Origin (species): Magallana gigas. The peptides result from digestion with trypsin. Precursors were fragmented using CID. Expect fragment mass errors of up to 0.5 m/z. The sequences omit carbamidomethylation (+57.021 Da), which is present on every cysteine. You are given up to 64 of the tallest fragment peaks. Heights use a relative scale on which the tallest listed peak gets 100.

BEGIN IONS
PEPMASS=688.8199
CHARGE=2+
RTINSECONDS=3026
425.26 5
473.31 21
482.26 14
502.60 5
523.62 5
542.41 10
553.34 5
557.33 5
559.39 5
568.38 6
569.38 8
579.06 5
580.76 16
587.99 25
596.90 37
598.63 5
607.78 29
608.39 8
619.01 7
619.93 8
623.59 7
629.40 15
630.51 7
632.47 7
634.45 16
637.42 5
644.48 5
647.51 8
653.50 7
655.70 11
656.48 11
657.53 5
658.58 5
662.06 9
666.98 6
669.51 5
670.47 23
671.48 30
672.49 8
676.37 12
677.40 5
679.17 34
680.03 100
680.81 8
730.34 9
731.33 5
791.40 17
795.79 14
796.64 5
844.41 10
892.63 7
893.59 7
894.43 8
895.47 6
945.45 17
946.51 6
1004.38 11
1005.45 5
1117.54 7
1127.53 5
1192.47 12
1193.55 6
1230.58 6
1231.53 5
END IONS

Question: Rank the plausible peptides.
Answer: IASCTNTFGSYR
Chance of being right: 99%

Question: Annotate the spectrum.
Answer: 425.26 [y3], 482.26 [y4], 629.40 [y5], 730.34 [y6], 844.41 [y7], 945.45 [y8], 473.31 [y8^2], 553.34 [y9^2], 1192.47 [y10], 596.90 [y10^2], 587.99 [y10-18^2], 680.03 [precursor-18^2], 630.51 [y5 iso1], 946.51 [y8 iso1], 1193.55 [y10 iso1]

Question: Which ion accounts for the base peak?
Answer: m/z 680.03 = precursor-18^2; the whole peptide after loss of water.